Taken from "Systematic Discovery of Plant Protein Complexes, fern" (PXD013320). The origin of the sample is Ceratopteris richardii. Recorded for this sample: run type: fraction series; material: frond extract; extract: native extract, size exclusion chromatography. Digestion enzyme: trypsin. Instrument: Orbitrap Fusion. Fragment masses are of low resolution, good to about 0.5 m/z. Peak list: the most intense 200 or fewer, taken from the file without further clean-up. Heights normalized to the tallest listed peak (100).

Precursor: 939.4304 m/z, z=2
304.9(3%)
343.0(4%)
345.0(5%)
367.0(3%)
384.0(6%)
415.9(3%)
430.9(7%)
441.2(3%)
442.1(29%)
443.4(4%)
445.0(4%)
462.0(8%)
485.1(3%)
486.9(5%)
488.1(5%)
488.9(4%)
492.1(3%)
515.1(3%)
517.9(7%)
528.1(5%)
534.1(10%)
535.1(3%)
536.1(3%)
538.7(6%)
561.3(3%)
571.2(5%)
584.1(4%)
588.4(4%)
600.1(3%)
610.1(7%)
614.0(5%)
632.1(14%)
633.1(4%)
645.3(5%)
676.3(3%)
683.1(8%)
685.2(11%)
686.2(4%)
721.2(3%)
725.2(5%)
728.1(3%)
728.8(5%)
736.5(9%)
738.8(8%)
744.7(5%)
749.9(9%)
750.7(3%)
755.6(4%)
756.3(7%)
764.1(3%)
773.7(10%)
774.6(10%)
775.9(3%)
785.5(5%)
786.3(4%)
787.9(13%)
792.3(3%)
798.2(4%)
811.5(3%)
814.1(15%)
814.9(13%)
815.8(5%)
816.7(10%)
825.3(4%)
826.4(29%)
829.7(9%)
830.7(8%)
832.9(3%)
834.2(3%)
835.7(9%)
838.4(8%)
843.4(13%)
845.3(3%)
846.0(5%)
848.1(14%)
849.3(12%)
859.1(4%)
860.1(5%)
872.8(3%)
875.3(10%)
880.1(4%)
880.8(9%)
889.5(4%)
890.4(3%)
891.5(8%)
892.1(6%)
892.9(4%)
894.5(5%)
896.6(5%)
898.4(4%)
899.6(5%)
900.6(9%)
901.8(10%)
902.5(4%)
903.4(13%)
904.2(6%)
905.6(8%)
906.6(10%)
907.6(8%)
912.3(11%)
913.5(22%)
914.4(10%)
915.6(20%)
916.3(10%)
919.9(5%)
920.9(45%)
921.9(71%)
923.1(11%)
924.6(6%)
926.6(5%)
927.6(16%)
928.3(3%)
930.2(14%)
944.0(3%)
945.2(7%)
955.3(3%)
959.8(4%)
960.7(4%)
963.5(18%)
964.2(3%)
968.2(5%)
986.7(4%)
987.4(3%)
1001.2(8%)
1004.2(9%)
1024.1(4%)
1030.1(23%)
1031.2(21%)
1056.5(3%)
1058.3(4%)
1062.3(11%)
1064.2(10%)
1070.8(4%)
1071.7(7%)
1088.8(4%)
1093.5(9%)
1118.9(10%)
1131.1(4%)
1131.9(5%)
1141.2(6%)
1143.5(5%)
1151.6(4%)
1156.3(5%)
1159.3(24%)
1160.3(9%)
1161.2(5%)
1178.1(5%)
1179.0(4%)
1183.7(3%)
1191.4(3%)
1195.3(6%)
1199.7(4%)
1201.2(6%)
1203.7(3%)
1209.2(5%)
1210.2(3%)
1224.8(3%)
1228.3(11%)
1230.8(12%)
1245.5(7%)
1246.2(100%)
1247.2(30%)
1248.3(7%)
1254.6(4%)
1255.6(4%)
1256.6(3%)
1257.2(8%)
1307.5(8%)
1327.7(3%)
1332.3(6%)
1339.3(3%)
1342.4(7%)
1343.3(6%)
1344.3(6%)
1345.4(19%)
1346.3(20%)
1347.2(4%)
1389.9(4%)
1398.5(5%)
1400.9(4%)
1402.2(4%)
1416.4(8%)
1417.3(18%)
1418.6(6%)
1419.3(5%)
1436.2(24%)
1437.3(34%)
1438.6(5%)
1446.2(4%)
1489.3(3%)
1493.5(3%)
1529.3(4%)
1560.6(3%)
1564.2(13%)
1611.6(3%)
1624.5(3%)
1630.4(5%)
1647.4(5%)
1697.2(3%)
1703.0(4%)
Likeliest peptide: ADGAFAVSEDTENEPLGR
Confidence: 99%
Modified residues: none | Formula: C78H120N22O32 | Explained intensity: 26% | Cleavages seen: 9 of 17 | From protein: Endoplasmin homolog (KP509_32G055000, A0A8T2QTH4) | Position in protein: 228-245 | Organism: Ceratopteris richardii | Observed mass: 1876.846 Da
Assigned peaks: 345.0 (y3); 442.1 (y4); 462.0 (b5); 614.0 (b7-H2O); 632.1 (b7); 633.1 (b7 isotope); 685.2 (y6); 686.2 (y6 isotope); 814.1 (y7); 848.1 (b9); 930.2 (parent-H2O++); 945.2 (b10-H2O); 1030.1 (y9); 1064.2 (b11); 1141.2 (y10-H2O); 1159.3 (y10); 1160.3 (y10 isotope); 1228.3 (y11-H2O); 1246.2 (y11); 1247.2 (y11 isotope); 1345.4 (y12); 1346.3 (y12 isotope); 1398.5 (y13-H2O); 1416.4 (y13); 1436.2 (b14)